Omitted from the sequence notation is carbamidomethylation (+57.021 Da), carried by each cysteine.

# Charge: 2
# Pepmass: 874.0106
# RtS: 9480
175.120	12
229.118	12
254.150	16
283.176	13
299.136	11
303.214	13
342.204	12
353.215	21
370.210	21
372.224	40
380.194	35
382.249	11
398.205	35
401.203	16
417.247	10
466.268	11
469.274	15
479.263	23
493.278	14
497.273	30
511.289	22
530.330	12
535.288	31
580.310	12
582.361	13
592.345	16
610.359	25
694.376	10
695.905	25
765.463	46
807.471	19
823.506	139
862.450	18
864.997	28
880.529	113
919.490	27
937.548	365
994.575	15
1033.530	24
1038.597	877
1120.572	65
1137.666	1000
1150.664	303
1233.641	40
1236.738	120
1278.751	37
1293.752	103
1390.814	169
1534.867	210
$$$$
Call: VISGPGVVTGGPPVLLER
Assignment confidence: 99%
Modifications: none
Formula: C79H135N21O23
Explained intensity: 78%
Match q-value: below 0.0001
From protein: CS domain protein (BN1205_013930, A0A0F7UNI8)
Protein's organism: Toxoplasma gondii
Neutral mass: 1746.007 Da
Matched peaks: {"y1": 175.120, "internal PGV": 254.150, "internal SGPG": 299.136, "y3": 417.247, "y9^2": 469.274, "b6-H2O": 493.278, "b6": 511.289, "y4": 530.330, "a7": 582.361, "b7-H2O": 592.345, "b7": 610.359, "y14^2": 695.905, "y7": 823.506, "prec-H2O^2": 864.997, "y8": 880.529, "y9": 937.548, "y10": 1038.597, "y11": 1137.666, "y12": 1236.738, "y13": 1293.752, "y14": 1390.814, "y16": 1534.867}
Probable second peptide in the scan: ITADLLSNGIDVYPQK (2+), giving y3 372.224, b4 401.203, y4 535.288, y8 919.490, y9 1033.530, y10 1120.572

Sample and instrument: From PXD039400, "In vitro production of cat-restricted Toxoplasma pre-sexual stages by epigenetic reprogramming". Species in the dataset: Homo sapiens and Toxoplasma gondii RH. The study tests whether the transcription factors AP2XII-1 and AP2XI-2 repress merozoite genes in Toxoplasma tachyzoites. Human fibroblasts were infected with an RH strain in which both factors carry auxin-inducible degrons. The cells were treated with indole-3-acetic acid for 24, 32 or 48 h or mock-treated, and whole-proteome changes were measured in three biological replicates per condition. The sample: strain: RH AP2XII-1 mAID / AP2XI-2 mAID; material: infected human foreskin fibroblast cells; genotype: AP2XII-1 and AP2XI-2 conditional double knockdown (auxin-inducible degron); treatment: indole-3-acetic acid (AP2 depletion); time: 48 h; medium: DMEM with 10% fetal bovine serum. enzyme=trypsin. Analysis was carried out on Q Exactive HF.